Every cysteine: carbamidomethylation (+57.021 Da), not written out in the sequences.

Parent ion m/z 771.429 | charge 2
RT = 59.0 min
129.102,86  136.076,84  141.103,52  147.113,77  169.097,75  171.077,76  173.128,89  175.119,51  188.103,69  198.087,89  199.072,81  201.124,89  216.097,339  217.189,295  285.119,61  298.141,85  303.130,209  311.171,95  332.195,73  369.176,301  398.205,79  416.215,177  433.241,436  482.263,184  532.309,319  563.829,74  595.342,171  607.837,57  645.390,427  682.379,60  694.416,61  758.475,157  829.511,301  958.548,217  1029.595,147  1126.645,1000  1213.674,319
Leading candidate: LSQSPAEAILVTGQK
Posterior probability: 99%
Modified residues: none | Monoisotopic mass: 1540.8461 Da | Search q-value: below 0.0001 | From protein: Aminopeptidase P family protein (IGS65_009205, A0AAX1K256) | Protein positions: 12-26 | Species: Streptococcus mutans
Annotated peaks:
129.102,86[y1-18]  136.076,84[n/a]  141.103,52[int(PA-28)]  147.113,77[y1]  169.097,75[int(PA)]  171.077,76[n/a]  173.128,89[a2]  175.119,51[n/a]  188.103,69[int(SQ-28)]  198.087,89[int(SQ-18)]  199.072,81[n/a]  201.124,89[b2]  216.097,339[int(SQ)]  217.189,295[n/a]  285.119,61[int(SQS-18)]  298.141,85[int(PAE)]  303.130,209[int(SQS)]  311.171,95[b3-18]  332.195,73[y3]  369.176,301[int(PAEA)]  398.205,79[b4-18]  416.215,177[b4]  433.241,436[y4]  482.263,184[int(PAEAI)]  532.309,319[y5]  563.829,74[y11^2]  595.342,171[int(PAEAIL)]  607.837,57[n/a]  645.390,427[y6]  682.379,60[n/a]  694.416,61[n/a]  758.475,157[y7]  829.511,301[y8]  958.548,217[y9]  1029.595,147[y10]  1126.645,1000[y11]  1213.674,319[y12]

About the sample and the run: The origin of the sample is Streptococcus mutans serotype C. Recorded for this sample: material: cytoplasmic membrane; medium: Terleckyj defined medium; genotype: sfp deletion. Proteolysis was carried out with trypsin. Analysis was carried out on Q Exactive HF.